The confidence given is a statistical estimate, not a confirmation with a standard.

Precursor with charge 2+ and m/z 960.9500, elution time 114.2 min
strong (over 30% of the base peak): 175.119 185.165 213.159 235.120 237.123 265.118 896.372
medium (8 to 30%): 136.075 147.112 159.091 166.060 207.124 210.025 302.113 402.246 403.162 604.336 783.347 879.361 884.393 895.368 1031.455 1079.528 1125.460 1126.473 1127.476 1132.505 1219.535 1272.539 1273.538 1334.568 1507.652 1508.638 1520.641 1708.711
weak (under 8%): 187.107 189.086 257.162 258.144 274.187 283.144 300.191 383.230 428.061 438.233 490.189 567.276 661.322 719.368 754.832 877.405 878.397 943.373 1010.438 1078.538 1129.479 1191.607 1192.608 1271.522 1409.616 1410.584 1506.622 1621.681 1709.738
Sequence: IVSTWDSTFTSEEYQK
Confidence: confident
Competing matches: nothing close
PTMs: none
Theoretical neutral mass: 1919.8789 Da
Matched intensity: 34%
Cleavages seen: 12 of 15
Protein match: Prostaglandin F2 receptor inhibitor (PTGFRN, H0ZTG9)
Protein positions: 73-88
Taxon: Taeniopygia guttata
Measured neutral mass: 1919.885 Da
Order not fixed by the main ion series: I1-V2, S11-E12, Y14-Q15
What each peak is:
- 147.112: y1
- 438.233: y3
- 567.276: y4
- 783.347: y6
- 884.393: y7
- 1031.455: y8
- 1132.505: y9
- 1219.535: y10
- 1334.568: y11
- 1520.641: y12
- 1621.681: y13
- 1708.711: y14
- 213.159: b2
- 300.191: b3
- 258.144: y2-17
- 383.230: b4-18
- 185.165: a2
- 403.162: int(TWD)
- 490.189: int(STWD)
- 136.075: immonium Y
- 159.091: immonium W

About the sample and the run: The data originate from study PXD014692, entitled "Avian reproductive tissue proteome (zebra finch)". Material from Taeniopygia guttata was analysed. Recorded for this sample: run type: fraction series; extract: RIPA buffer protein extract, SDS-PAGE in-gel tryptic digest. Digest: trypsin. Spectra were acquired by HCD fragmentation; the instrument was Q Exactive.